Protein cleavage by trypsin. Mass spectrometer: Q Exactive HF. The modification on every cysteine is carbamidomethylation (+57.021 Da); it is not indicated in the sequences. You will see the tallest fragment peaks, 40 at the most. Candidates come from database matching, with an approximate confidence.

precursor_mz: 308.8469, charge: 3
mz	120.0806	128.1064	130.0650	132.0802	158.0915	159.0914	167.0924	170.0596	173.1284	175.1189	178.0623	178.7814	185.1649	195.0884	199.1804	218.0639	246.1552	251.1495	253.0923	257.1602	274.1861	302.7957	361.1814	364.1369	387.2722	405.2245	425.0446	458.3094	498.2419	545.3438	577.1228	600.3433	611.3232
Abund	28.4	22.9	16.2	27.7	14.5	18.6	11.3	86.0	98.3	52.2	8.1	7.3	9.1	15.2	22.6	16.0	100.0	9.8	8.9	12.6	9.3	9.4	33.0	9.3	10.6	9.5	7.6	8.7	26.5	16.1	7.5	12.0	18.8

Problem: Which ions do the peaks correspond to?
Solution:
246.16: y2
173.13: a2
175.12: y1
361.18: y3
498.24: y4
611.32: y5
158.09: y1-NH3
251.15: internal LH
253.09: internal HD

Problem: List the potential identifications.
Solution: {"SIILHDAR": "99%"}

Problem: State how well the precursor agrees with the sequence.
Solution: Theoretical m/z 308.8469; mass error 0.0 ppm.

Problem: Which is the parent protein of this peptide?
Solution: Glycine--tRNA ligase beta subunit (glyS, B4EZ95, Proteus mirabilis), residues 224 to 231.

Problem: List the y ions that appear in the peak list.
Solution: y1, y2, y3, y4 and y5.